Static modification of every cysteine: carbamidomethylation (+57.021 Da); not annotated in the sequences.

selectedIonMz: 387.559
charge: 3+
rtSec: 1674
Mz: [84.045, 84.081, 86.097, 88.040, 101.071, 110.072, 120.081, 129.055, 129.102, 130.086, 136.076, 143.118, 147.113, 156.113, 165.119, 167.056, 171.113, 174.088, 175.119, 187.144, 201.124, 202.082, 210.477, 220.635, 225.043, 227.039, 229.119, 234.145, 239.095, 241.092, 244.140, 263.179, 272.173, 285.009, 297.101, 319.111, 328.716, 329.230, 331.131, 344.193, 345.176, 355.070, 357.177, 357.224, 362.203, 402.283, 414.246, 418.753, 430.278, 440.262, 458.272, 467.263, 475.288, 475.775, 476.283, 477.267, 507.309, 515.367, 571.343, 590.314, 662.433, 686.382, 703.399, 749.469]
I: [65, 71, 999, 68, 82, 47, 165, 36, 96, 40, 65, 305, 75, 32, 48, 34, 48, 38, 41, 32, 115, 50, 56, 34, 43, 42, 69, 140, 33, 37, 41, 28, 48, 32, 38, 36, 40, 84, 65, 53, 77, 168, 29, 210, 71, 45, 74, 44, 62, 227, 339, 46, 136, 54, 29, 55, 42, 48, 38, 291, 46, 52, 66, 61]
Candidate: RSITLDLQSK, 99%
Modified residues: none | Chemical formula: C49H89N15O17 | Calculated monoisotopic mass: 1159.6561 Da | Explained intensity: 62% | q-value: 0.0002 | Measured neutral mass: 1159.655 Da | Order taken from the database: R1-S2
Assignments: 84.045 -> imm. Q-17, 84.081 -> imm. K-17, 86.097 -> imm. L/I, 88.040 -> imm. D, 101.071 -> imm. Q, 129.102 -> y1-18, 130.086 -> y1-17, 147.113 -> y1, 201.124 -> int(SI), 220.635 -> b4-18^2, 229.119 -> int(LD), 234.145 -> y2, 244.140 -> b2, 329.230 -> a3, 344.193 -> y3-18, 345.176 -> y3-17, 357.177 -> int(DLQ), 357.224 -> b3, 362.203 -> y3, 430.278 -> a4, 440.262 -> b4-18, 458.272 -> b4, 475.288 -> y4, 590.314 -> y5, 686.382 -> b6, 703.399 -> y6

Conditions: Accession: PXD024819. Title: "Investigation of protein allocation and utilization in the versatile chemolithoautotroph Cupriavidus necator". Material from Cupriavidus necator H16 was analysed. Sample conditions: strain: H16 (DSM 428); genome: GCA_000009285.2; material: whole cells; setting: chemostat steady state; medium: minimal medium, ammonium limitation (fructose carbon source); dilution rate: 0.20 per hour. Cleavage enzyme: trypsin. Precursors were fragmented using HCD; instrument: Q Exactive HF.